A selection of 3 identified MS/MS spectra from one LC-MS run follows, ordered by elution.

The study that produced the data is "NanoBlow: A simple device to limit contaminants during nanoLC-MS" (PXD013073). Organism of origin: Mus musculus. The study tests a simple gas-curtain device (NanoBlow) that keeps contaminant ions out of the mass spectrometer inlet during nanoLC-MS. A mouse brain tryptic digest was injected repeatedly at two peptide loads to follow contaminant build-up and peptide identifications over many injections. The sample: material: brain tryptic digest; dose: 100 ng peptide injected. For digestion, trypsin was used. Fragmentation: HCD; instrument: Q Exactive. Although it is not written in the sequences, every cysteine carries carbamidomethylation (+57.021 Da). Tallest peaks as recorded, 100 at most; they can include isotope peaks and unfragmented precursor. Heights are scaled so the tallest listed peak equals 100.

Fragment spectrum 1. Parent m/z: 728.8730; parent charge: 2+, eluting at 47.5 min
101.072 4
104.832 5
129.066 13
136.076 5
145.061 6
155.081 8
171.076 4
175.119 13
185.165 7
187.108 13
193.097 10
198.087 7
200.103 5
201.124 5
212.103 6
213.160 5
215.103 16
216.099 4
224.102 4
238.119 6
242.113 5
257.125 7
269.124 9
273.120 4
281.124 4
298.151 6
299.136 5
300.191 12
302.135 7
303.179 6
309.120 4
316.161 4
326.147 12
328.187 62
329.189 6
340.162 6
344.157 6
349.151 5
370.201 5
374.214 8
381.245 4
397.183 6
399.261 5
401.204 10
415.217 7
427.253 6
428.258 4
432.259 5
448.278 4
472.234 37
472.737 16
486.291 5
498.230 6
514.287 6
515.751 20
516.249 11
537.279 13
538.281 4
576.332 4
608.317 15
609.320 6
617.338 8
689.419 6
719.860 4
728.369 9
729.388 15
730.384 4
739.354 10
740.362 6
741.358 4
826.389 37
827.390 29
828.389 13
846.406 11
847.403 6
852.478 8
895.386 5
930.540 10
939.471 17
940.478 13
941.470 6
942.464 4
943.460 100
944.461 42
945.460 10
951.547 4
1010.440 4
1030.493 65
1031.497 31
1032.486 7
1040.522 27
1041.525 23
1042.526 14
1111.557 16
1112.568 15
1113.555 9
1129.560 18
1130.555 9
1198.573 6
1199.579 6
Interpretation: VDIVSPGGDNAGSLR
Reliability: very high
Modifications: none
Theoretical neutral mass: 1455.7318 Da
Share of listed intensity explained: 57%
Measured neutral mass: 1455.731 Da
Order not shown by the fragments: V1-D2, G7-D9, N10-A11, G12-L14
Ion assignments: 101.072 = AG-CO internal; 129.066 = AG internal; 145.061 = GS internal; 155.081 = PG internal; 175.119 = y1; 185.165 = IV-CO internal; 187.108 = a2; 198.087 = AGS-H2O internal; 201.124 = SL internal; 212.103 = PGG internal; 213.160 = IV internal; 215.103 = b2; 216.099 = AGS internal; 224.102 = SPG-H2O internal; 242.113 = SPG internal; 299.136 = SPGG internal; 300.191 = a3; 328.187 = b3; 329.189 = b3 isotope; 399.261 = a4; 415.217 = DIVS internal; 427.253 = b4; 428.258 = b4 isotope; 432.259 = y4; 472.234 = y10(2+); 472.737 = y10(2+) isotope; 486.291 = a5; 514.287 = b5; 515.751 = y11(2+); 516.249 = y11(2+) isotope; 617.338 = y6; 846.406 = y9; 847.403 = y9 isotope; 943.460 = y10; 944.461 = y10 isotope; 945.460 = y10 2nd isotope; 1030.493 = y11; 1031.497 = y11 isotope; 1111.557 = y12-H2O; 1112.568 = y12-H2O isotope; 1129.560 = y12; 1130.555 = y12 isotope

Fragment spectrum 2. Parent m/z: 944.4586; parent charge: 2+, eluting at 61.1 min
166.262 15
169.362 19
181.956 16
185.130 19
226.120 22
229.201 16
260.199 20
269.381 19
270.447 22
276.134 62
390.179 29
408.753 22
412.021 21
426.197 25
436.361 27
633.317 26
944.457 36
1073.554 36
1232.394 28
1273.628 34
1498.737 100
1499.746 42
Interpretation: FQNPQAEGVNAVEDEIK
Reliability: high
Modifications: none
Theoretical neutral mass: 1886.9010 Da
Share of listed intensity explained: 66%
Measured neutral mass: 1886.903 Da
Order not shown by the fragments: F1-Q2, P4-Q5, A6-E7, G8-V12, E13-E15, I16-K17
Ion assignments: 226.120 = PQ internal; 260.199 = y2; 276.134 = b2; 390.179 = b3; 426.197 = PQAE internal; 633.317 = y5; 944.457 = parent(2+); 1073.554 = y10; 1273.628 = y12; 1498.737 = y14; 1499.746 = y14 isotope

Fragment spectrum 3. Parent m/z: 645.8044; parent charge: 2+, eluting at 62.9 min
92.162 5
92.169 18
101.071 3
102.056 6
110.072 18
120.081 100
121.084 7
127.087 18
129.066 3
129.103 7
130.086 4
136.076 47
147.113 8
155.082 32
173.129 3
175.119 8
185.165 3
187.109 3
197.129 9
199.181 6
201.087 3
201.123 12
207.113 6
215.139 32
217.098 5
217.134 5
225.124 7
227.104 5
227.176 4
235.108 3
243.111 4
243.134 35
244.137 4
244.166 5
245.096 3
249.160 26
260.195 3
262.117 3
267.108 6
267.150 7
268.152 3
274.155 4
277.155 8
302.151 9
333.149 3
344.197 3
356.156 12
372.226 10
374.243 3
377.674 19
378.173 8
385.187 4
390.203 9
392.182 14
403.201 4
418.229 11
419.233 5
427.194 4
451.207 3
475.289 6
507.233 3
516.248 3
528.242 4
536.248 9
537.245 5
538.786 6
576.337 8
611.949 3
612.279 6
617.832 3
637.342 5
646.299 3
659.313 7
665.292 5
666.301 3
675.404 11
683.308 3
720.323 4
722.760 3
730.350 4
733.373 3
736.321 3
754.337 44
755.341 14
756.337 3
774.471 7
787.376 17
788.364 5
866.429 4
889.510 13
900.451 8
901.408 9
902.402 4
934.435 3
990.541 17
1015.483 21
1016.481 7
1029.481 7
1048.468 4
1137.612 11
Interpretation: ELFFPETAHEA
Reliability: very high
Modifications: none
Theoretical neutral mass: 1289.5928 Da
Share of listed intensity explained: 39%
Measured neutral mass: 1289.594 Da
Order not shown by the fragments: E1-L2, P5-E6, H9-A11
Ion assignments: 102.056 = a1; 110.072 = imm. H; 120.081 = imm. F; 121.084 = imm. F isotope; 201.087 = y2-H2O; 215.139 = a2; 225.124 = b2-H2O; 243.134 = b2; 244.137 = b2 isotope; 356.156 = y3; 377.674 = y7(2+); 378.173 = y7(2+) isotope; 390.203 = b3; 427.194 = y4; 451.207 = y8(2+); 528.242 = y5; 536.248 = PETAH internal; 665.292 = PETAHE internal; 666.301 = PETAHE internal isotope; 736.321 = y7-H2O; 754.337 = y7; 755.341 = y7 isotope; 756.337 = y7 2nd isotope; 901.408 = y8; 1048.468 = y9
Another precursor seems to contribute: GPFTDVVTTNLK, 2+, precursor 646.36. Ions: 147.113 = y1; 155.082 = b2; 260.195 = y2; 302.151 = b3; 374.243 = y3; 403.201 = b4; 475.289 = y4; 576.337 = y5; 675.404 = y6; 774.471 = y7; 990.541 = y9; 1137.612 = y10